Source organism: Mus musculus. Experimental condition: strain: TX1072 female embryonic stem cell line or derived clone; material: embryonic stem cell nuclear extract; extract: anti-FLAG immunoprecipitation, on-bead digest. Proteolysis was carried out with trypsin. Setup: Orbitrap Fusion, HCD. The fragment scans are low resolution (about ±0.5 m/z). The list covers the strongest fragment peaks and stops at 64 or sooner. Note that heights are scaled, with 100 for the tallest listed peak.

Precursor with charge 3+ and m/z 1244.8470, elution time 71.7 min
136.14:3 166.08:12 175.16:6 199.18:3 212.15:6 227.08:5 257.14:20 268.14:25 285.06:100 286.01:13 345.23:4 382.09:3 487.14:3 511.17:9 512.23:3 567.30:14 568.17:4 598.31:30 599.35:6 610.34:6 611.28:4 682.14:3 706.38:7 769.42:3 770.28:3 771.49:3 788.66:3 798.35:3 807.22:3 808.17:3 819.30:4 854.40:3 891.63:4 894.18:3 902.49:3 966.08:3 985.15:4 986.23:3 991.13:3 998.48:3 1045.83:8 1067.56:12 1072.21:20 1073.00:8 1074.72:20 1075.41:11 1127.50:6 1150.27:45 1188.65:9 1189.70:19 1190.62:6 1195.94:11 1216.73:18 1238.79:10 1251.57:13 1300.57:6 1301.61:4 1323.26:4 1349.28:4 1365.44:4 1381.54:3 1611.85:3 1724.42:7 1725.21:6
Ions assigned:
b2 285.06
y30+++ 1150.27
b2-NH3 268.14
a2 257.14
y19++ 1074.72
y21++ 1216.73
y5 567.30
y11 1251.57
y31+++ 1195.94
prec-H2O+++ 1238.79
b4 511.17
b19++ 1127.50
y1 175.16
b11 1300.57
b11 13C 1301.61
y5 13C 568.17
b3 382.09
b4 13C 512.23
y28++ 1611.85
imm. Y 136.14
b15++ 902.49
y6 682.14
y7 769.42
Top hit: FHPEPYGLEDDQ(deam)RSMGYDDLDYGMMSDYGTAR (prob. 0.70); else another sequence or form (prob. 0.30)